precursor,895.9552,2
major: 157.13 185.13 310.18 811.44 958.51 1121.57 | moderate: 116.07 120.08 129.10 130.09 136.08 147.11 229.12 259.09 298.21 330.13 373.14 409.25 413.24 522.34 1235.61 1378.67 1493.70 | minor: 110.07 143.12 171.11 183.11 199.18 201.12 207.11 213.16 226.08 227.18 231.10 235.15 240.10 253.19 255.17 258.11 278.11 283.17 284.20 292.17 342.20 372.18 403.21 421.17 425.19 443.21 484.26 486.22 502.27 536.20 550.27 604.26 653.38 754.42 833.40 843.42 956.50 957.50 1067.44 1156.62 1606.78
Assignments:
ion	m/z
imm. F	120.08
y1-H2O	129.10
y1-NH3	130.09
imm. Y	136.08
y1	147.11
a2	157.13
b2	185.13
int. LL-CO	199.18
int. LD-CO	201.12
int. LV	213.16
int. LL	227.18
int. LD	229.12
int. DE[+14.0157]-CO	231.10
int. E[+14.0157]N-H2O	240.10
int. E[+14.0157]N	258.11
int. DE[+14.0157]	259.09
int. NY	278.11
y2-H2O	292.17
b3	298.21
y2	310.18
int. LLD	342.20
int. LDE[+14.0157]	372.18
int. DE[+14.0157]N	373.14
y3	409.25
b4	413.24
int. E[+14.0157]NY	421.17
int. LDE[+14.0157]N	486.22
int. DE[+14.0157]NY	536.20
y6	754.42
y7	811.44
b7	833.40
y8	958.51
y9	1121.57
y10	1235.61
y11	1378.67
y12	1493.70
y13	1606.78
Call: ALLDE[+14.0157]NYFGTMLVYK, 90%
Mods: methylation on E5; Chemical formula: C84H127N17O24S; Monoisotopic mass: 1789.8961 Da; Error: -0.1 ppm; Species: Bacillus subtilis; Measured neutral mass: 1789.896 Da

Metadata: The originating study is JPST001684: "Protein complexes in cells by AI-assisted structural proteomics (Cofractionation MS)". Material from Bacillus subtilis subsp. subtilis str. 168 was analysed. Sample conditions: strain: 168. The sample was digested using trypsin. Data were collected on Q Exactive.